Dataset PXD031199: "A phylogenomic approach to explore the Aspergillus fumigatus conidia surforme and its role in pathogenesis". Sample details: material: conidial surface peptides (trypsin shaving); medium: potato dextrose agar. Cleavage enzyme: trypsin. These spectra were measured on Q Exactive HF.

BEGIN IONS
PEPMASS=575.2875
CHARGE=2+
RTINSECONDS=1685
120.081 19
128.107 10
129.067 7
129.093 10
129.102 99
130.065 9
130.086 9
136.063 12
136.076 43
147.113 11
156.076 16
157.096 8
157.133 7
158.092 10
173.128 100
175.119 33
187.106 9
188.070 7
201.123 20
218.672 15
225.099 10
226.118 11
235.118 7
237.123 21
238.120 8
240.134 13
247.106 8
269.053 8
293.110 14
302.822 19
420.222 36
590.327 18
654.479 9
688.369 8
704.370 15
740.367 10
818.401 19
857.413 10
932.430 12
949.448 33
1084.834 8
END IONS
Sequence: TVMNNGIASSR (99%)
Modifications: none; Mass error: -0.3 ppm; Matched intensity: 40%; Bond coverage: 6 of 10; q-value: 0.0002; Neutral mass: 1148.560 Da; Residues the ladder does not order: T1-V2, G6-I7, A8-S10
Labelled peaks: 158.092 (y1-NH3) | 173.128 (a2) | 175.119 (y1) | 201.123 (b2) | 420.222 (y4) | 590.327 (y6) | 704.370 (y7) | 818.401 (y8) | 932.430 (y9-NH3) | 949.448 (y9)